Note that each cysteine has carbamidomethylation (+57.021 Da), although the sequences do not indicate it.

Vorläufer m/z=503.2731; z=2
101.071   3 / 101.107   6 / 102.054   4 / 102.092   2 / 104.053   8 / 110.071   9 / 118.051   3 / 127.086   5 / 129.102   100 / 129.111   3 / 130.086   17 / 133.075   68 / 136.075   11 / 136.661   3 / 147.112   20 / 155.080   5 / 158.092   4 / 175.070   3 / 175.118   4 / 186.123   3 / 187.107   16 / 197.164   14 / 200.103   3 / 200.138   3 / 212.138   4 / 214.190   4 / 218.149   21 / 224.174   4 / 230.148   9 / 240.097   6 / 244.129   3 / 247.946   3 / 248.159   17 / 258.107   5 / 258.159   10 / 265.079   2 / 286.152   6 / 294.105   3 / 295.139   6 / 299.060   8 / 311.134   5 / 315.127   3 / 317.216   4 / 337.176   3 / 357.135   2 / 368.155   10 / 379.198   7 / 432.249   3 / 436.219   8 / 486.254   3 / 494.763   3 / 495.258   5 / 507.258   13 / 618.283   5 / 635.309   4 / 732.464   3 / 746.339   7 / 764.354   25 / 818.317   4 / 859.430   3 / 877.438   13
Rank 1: KIEQAGMTK
Certainty: firm, 99%
Modifications: none | Precursor error: -0.8 ppm | Intensity explained: 50% | Cleavages seen: 8 of 8 | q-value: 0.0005 | Order not fixed by the main ion series: none
Assigned peaks:
immonium Q	101.071
a(1)	101.107
immonium E	102.054
immonium M	104.053
y(1)-H2O	129.102
y(1)-NH3	130.086
y(1)	147.112
a(2)	214.190
b(2)-H2O	224.174
y(2)-H2O	230.148
y(2)	248.159
y(3)	379.198
y(4)	436.219
p-NH3 2+	494.763
y(5)	507.258
y(6)-NH3	618.283
y(6)	635.309
y(7)-H2O	746.339
y(7)	764.354
b(8)	859.430
y(8)	877.438

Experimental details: Proteins were subjected to digestion with trypsin. Acquisition: HCD on Q Exactive.